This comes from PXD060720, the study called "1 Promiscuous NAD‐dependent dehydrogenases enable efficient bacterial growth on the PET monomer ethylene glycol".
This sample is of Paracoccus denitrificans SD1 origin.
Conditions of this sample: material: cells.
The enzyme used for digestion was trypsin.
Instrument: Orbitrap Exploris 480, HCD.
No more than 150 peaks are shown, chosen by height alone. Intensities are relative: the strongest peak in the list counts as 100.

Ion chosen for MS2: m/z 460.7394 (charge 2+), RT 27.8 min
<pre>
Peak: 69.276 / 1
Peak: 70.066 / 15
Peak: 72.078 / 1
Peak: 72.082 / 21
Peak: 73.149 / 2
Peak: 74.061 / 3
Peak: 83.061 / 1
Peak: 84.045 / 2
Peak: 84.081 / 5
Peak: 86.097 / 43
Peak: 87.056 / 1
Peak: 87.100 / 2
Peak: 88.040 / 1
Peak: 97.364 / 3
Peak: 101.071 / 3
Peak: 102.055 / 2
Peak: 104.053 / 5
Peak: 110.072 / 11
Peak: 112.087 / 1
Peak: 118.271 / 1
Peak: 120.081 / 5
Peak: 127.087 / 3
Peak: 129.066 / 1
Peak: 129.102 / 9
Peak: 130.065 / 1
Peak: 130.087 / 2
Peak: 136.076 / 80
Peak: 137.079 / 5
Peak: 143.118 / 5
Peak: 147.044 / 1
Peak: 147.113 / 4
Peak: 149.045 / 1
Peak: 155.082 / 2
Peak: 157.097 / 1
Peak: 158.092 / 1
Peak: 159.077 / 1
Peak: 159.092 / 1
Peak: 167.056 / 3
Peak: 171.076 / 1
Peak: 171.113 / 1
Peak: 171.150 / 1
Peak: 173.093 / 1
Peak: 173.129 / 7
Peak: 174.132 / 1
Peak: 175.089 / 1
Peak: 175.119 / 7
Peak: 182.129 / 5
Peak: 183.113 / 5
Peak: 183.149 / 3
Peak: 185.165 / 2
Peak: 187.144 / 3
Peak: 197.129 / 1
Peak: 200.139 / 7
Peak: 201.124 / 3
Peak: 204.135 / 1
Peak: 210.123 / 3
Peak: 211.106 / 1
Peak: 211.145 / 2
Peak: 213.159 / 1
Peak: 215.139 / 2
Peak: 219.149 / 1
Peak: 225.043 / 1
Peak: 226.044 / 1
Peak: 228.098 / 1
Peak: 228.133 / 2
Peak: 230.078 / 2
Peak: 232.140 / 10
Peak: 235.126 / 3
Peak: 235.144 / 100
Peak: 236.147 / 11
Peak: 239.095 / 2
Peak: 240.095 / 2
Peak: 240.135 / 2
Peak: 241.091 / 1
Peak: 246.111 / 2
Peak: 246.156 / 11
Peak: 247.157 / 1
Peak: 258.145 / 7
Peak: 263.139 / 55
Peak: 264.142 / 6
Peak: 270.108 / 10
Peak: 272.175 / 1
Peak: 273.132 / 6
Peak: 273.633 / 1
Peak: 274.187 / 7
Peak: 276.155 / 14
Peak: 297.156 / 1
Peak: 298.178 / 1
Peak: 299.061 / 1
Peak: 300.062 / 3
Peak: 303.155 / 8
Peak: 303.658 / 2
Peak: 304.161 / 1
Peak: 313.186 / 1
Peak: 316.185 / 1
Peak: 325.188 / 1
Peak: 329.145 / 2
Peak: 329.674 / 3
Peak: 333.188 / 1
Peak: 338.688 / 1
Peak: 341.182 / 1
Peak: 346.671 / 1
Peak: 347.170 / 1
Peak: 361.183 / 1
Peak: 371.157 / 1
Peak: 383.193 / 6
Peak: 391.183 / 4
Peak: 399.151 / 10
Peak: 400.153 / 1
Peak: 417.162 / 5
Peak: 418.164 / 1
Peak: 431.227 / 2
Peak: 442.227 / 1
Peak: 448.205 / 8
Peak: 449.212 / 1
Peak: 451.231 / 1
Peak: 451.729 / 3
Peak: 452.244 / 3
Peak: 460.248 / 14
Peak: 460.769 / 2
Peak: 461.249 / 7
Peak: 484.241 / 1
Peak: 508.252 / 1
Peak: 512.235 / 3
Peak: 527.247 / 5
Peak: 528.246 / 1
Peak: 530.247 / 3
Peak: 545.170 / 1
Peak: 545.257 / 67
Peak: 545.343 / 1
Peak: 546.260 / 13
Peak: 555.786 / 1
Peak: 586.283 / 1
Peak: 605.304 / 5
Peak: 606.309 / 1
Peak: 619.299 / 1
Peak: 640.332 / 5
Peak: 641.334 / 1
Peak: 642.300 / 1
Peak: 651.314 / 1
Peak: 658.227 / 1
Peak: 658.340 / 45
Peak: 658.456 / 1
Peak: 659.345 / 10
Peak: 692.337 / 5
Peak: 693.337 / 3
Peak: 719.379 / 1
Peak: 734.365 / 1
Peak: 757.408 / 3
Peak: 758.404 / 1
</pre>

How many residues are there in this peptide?
A total of 8 residues.

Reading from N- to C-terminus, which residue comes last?
K (lysine).

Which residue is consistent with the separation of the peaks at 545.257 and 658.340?
The distance between the peaks is 113.083, which fits the residue mass of leucine or isoleucine (L/I), 113.084.

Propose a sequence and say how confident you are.
YVLPGDEK - confident, 99%

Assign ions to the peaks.
mz,ion
235.144,a2
136.076,immonium Y
545.257,y5
263.139,b2
658.340,y6
86.097,immonium L/I
72.082,immonium V
70.066,immonium P
276.155,y2
546.260,y5 isotope
236.147,a2 isotope
270.108,int(PGD)
399.151,int(PGDE)
659.345,y6 isotope
129.102,y1-H2O
448.205,y4
258.145,y2-H2O
383.193,int(LPGD)
273.132,y5²⁺
264.142,b2 isotope
527.247,y5-H2O
640.332,y6-H2O
84.081,immonium K-NH3
137.079,immonium Y isotope
147.113,y1
391.183,y3
183.149,int(LP-CO)
329.674,y6²⁺
127.087,int(PG-CO)
757.408,y7
130.087,y1-NH3
155.082,int(PG)
211.145,int(LP)
87.100,immonium L/I isotope
185.165,int(VL-CO)
102.055,immonium E
84.045,immonium E-H2O
400.153,int(PGDE) isotope
88.040,immonium D
528.246,y5-H2O isotope
273.633,y5²⁺ isotope
641.334,y6-H2O isotope
213.159,int(VL)
449.212,y4 isotope

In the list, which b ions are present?
b2.

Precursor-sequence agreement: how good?
The expected m/z is 460.7398, making the error -0.9 ppm.

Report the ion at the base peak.
That peak, m/z 235.144, is a2: the first 2 residues (YV), charge 1+, minus CO.